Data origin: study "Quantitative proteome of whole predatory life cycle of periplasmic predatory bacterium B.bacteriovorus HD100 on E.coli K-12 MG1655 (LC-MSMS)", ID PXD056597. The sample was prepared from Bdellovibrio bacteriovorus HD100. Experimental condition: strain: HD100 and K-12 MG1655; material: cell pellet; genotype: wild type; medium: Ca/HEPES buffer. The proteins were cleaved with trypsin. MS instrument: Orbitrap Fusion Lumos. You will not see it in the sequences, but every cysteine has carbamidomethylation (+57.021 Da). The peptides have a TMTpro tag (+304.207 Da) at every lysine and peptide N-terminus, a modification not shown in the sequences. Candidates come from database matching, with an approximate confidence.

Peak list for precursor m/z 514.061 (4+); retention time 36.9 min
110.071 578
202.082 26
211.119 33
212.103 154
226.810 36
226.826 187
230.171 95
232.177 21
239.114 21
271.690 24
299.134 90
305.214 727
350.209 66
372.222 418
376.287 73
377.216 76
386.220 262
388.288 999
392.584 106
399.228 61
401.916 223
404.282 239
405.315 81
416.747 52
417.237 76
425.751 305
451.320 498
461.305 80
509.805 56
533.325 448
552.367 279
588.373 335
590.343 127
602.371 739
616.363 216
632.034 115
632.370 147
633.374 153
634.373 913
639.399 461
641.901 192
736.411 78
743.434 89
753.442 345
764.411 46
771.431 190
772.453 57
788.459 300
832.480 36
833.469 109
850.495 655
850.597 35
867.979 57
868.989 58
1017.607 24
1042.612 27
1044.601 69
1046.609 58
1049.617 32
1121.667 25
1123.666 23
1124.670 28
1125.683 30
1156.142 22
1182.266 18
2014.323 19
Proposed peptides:
1. VETHKPNSTK	99%
Theoretical neutral mass: 2052.2149 Da | Matched intensity: 67% | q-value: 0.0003 | Protein match: A rare lipoprotein A (rlpA, Q6MI39) | Organism: Bdellovibrio bacteriovorus | Measured neutral mass: 2052.215 Da | Order not shown by the fragments: none
Peak annotations: 451.320: y1, 552.367: y2, 639.399: y3, 753.442: y4, 850.495: y5, 425.751: y5++, 641.901: y6++, 404.282: b1, 533.325: b2, 634.373: b3, 771.431: b4, 386.220: b4++, 602.371: b5++, 401.916: b5+++, 736.411: y4-NH3, 832.480: y5-H2O, 833.469: y5-NH3, 416.747: y5-H2O++, 417.237: y5-NH3++, 616.363: b3-H2O, 377.216: b4-H2O++, 376.287: a1, 743.434: a4, 509.805: prec-NH3++++, 202.082: internal-NS, 211.119: internal-TH-CO, 212.103: internal-PN, 239.114: internal-TH, 299.134: internal-PNS, 110.071: imm H, 305.214: tag ion